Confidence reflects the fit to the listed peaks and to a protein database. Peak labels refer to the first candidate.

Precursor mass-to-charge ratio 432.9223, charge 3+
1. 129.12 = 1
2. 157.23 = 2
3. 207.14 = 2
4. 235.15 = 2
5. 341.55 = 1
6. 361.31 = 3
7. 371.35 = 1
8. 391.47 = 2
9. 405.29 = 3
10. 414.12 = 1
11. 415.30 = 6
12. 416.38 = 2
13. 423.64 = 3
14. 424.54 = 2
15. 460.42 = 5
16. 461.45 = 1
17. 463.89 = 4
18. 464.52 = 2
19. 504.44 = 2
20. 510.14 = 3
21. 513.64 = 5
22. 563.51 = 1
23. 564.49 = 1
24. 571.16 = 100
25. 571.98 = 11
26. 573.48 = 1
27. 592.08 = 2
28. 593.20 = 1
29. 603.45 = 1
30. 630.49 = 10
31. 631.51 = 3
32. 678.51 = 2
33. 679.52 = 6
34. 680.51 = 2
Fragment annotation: 571.16: y11²⁺; 513.64: y10²⁺; 157.23: b2
Peptide call: GVDVAIEALGKPK
Estimated probability: 90%
Matched intensity: 54%
Bond coverage: 2 of 12
Observed mass: 1295.745 Da

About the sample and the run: Sample source (organism): Selaginella moellendorffii. Sample details: run type: fraction series; material: green tissue; extract: native protein extract, size exclusion chromatography; fraction: SEC fraction 26. Digest: trypsin. MS/MS acquired on Orbitrap Fusion Lumos. Fragment m/z values are accurate only to about 0.5.